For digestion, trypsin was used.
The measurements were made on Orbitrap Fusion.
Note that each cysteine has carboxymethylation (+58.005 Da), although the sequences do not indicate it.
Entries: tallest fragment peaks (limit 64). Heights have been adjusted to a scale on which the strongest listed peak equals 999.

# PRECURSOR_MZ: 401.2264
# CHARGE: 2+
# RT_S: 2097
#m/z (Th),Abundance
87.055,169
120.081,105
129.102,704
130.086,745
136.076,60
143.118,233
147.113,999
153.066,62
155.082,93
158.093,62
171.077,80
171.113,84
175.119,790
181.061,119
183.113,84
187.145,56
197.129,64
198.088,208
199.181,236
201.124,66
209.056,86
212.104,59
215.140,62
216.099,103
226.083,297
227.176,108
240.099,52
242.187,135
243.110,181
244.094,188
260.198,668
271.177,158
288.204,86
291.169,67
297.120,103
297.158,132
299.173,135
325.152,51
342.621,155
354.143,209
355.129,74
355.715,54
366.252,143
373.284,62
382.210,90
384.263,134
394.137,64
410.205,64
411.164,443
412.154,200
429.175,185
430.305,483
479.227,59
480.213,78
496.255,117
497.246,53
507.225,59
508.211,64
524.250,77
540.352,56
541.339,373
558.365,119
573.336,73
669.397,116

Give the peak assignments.
y1: 147.11
y2: 260.20
y3: 373.28
y4: 430.31
b2: 243.11
b4: 429.18
y1-H2O: 129.10
y1-NH3: 130.09
y2-H2O: 242.19
y5-H2O: 541.34
y6-H2O: 669.40
b2-NH3: 226.08
b3-H2O: 354.14
b3-NH3: 355.13
b4-H2O: 411.16
b5-H2O: 524.25
a1: 87.06
int GL-CO: 143.12
int GL: 171.11
int LL-CO: 199.18
int LL: 227.18

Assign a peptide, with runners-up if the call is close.
NQEGLLK - almost certain, 98%

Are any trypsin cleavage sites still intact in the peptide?
Count: 0.